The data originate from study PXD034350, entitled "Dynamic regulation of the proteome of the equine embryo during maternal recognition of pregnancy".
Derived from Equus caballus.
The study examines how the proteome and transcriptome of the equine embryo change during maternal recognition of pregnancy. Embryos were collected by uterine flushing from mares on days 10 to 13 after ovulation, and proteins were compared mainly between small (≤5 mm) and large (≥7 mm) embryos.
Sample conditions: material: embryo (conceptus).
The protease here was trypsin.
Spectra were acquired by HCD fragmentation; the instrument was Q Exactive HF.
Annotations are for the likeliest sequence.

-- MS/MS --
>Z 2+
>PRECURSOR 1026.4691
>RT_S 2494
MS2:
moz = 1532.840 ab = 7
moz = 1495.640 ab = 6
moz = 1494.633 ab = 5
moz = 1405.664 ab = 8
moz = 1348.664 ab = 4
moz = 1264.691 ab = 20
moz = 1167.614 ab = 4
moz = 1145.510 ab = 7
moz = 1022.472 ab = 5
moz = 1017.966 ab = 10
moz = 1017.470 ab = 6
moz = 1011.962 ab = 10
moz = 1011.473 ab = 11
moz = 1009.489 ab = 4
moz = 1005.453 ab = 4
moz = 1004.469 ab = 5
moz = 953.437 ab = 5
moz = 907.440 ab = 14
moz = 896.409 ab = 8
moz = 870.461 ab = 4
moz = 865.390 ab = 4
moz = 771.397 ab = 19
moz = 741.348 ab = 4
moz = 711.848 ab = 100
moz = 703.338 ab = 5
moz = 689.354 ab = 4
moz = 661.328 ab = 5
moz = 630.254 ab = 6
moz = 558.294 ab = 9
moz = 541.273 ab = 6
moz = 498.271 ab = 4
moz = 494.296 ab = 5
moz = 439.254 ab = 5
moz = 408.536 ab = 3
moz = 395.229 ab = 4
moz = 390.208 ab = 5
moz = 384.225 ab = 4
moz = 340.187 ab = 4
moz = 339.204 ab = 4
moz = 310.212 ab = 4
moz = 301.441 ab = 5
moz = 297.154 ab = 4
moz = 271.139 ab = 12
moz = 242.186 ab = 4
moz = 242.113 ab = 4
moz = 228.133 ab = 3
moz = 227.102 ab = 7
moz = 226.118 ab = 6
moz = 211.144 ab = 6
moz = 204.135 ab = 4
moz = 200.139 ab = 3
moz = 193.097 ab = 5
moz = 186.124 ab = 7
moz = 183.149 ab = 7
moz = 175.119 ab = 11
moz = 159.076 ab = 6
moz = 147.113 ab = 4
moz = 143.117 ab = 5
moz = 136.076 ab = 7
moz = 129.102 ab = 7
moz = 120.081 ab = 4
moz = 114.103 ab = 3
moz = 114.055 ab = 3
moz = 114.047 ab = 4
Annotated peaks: 175.119 [y1 +R] | 390.208 [y3 +QS] | 558.294 [y5 +PA] | 907.440 [y7 +WY] | 1022.472 [y8 +D] | 711.848 [y11^2 +PFR] | 242.113 [b2 +[Carbamidomethyl]-SP] | 630.254 [b5 +SWD] | 1145.510 [b9] | 1494.633 [b11 +WY] | 541.273 [y5-17] | 1004.469 [y8-18] | 1005.453 [y8-17] | 1405.664 [y11-17] | 703.338 [y11-17^2] | 1017.470 [prec-18^2] | 1017.966 [prec-17^2] | 297.154 [internal PAQ] | 120.081 [F immonium] | 136.076 [Y immonium] | 1495.640 [b11 13C]
Match: [Carbamidomethyl]-SPSWDPFRDWYPAQSR
Certainty: 0.40
Runners-up: none close